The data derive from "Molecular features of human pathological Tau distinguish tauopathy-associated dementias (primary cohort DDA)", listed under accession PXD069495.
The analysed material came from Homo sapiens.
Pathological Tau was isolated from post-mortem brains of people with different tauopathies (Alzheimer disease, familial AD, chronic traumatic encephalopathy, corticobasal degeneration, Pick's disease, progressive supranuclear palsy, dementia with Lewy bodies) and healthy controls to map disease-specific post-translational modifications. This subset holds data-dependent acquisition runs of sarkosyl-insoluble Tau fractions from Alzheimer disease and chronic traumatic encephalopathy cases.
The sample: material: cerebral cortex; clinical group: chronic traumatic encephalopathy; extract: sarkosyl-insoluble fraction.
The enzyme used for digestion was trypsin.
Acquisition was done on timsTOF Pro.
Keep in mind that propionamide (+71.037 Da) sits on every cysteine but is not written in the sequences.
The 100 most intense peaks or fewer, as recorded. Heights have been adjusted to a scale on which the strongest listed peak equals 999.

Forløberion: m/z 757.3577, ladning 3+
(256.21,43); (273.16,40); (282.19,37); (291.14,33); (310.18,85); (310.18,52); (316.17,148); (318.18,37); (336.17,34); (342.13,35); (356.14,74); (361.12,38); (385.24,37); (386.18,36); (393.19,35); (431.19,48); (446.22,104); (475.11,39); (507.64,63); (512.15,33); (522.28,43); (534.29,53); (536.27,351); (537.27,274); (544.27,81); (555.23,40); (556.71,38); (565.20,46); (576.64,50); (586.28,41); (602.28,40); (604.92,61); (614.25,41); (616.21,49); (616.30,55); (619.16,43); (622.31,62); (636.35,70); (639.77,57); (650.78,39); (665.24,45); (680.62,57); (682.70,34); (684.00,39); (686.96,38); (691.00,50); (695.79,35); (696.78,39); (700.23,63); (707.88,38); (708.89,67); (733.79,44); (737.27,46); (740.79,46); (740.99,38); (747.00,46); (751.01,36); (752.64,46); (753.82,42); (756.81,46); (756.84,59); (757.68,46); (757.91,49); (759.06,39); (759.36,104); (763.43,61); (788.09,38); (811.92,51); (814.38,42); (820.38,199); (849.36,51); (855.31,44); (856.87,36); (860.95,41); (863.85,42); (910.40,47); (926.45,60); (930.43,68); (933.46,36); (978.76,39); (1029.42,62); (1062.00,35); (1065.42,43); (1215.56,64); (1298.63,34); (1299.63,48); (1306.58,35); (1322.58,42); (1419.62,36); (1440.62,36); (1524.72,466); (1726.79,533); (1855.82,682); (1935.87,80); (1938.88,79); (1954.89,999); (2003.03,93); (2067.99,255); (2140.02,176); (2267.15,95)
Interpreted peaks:
- y2, 310.18
- y4, 536.27
- y6, 763.43
- y10, 1298.63
- y12, 1524.72
- y13^2, 820.38
- y14, 1726.79
- y15, 1855.82
- y16, 1954.89
- y17, 2067.99
- b3, 316.17
- b5, 544.27
- internal PEE, 356.14
- y10+i, 1299.63
Interpretation: MAIVESDPEEENYKVPEYK, 99%
Modified residues: none
Molecular formula: C100H152N22O36S
Calculated monoisotopic mass: 2269.0460 Da
Precursor mass error: +2.3 ppm
Explained intensity: 47%
Bond coverage: 10 of 18
Protein's organism: Homo sapiens
Observed mass: 2269.051 Da
Order taken from the database: M1-A2, P8-E9, E10-Y13, K14-V15, P16-E17, Y18-K19